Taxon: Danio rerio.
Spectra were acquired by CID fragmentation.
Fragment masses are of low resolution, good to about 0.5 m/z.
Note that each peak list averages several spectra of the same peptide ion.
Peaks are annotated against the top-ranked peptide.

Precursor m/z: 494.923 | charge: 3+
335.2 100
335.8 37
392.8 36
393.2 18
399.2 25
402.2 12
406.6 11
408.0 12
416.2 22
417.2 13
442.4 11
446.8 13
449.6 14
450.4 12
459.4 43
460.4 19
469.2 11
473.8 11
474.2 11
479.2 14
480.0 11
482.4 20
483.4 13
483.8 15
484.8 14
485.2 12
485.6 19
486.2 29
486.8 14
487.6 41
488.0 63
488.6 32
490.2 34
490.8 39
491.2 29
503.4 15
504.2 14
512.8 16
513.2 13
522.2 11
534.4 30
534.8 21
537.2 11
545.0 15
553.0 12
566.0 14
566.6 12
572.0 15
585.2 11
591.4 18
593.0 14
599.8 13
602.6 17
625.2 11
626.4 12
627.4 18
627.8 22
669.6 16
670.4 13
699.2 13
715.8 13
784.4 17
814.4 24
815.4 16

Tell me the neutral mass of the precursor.
M = (m/z − 1.00728) × 3 = 1481.747 Da.

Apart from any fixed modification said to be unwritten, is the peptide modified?
No modification to report.

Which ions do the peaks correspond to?
402.2 is y3, 459.4 is y4, 669.6 is y6, 335.2 is y6++, 784.4 is y7, 392.8 is y7++, 490.8 is y9++, 534.4 is y10++, 416.2 is b4, 814.4 is b8, 408.0 is b8++, 512.8 is b10++, 815.4 is b8 M+1

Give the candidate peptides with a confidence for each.
SDNVSPVDPLGVQR
Match probability: 99%
Other contenders: none

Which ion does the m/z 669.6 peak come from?
m/z: 669.6 | Ion: y6 | Description: the last 6 residues (PLGVQR), charge 1+

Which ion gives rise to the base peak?
What appears at m/z 335.2 is y6++, namely the last 6 residues (PLGVQR), charge 2+.

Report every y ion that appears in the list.
y3, y4, y6, y7, y9 and y10.

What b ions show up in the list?
b4, b8 and b10.